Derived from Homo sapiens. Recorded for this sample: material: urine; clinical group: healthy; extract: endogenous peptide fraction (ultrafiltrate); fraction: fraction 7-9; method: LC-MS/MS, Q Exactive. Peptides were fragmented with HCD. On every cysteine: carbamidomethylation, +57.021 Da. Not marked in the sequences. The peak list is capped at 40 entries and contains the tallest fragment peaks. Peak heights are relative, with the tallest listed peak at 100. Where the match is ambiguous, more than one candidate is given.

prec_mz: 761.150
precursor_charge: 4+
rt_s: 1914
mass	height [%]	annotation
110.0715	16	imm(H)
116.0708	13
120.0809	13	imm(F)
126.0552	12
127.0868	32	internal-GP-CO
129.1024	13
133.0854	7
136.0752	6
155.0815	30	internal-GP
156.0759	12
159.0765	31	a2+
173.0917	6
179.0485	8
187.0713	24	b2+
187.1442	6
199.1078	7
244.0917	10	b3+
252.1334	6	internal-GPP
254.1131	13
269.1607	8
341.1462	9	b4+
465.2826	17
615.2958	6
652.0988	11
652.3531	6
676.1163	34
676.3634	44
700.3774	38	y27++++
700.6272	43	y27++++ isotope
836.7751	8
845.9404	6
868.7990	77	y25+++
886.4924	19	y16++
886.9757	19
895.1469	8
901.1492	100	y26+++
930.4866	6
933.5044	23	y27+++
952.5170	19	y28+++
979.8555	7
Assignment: DAGPPPGAAPRPADGHPRPLAEPLAPRDVF
Match probability: 60%
Other possibilities: anything else (40%)
Precursor neutral mass: 3040.571 Da